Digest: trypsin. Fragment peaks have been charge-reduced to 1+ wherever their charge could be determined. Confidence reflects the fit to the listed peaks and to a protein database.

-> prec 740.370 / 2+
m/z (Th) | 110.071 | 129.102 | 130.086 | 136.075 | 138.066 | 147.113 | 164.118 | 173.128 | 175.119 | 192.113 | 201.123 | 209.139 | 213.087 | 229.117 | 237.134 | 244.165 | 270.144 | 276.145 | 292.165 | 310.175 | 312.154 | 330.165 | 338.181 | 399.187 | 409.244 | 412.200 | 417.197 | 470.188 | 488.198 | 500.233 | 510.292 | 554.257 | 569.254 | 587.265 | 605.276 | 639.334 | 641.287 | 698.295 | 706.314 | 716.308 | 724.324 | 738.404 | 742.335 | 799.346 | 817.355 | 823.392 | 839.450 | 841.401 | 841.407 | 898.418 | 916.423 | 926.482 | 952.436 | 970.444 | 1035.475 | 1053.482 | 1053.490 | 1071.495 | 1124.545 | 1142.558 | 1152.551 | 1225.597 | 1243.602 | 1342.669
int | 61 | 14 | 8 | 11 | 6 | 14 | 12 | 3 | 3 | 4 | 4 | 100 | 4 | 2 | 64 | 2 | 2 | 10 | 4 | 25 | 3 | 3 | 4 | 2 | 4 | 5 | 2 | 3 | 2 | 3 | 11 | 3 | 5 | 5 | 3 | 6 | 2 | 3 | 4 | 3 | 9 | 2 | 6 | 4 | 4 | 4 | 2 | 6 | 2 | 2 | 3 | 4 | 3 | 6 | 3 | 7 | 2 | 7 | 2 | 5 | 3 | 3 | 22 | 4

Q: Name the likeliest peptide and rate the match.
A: HVTSESTVETVYK
Chance of being right: 0.99

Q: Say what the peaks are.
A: 110.071 Imm-H; 129.102 y1-H2O; 130.086 y1-NH3; 136.075 Imm-Y; 147.113 y1; 173.128 internal-VT-CO; 201.123 internal-VT; 209.139 a2; 229.117 internal-VE; 237.134 b2; 292.165 y2-H2O; 310.175 y2; 312.154 internal-TVE-H2O; 330.165 internal-TVE; 338.181 b3; 409.244 y3; 412.200 b8-H2O^2; 417.197 internal-VTSE; 510.292 y4; 554.257 b5; 639.334 y5; 641.287 b6; 724.324 b7-H2O; 738.404 y6; 742.335 b7; 823.392 b8-H2O; 839.450 y7; 841.407 b8; 926.482 y8; 952.436 b9-H2O; 970.444 b9; 1053.482 b10-H2O; 1071.495 b10; 1124.545 y10-H2O; 1142.558 y10; 1152.551 b11-H2O; 1225.597 y11-H2O; 1243.602 y11; 1342.669 y12

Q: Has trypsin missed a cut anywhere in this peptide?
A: None were missed.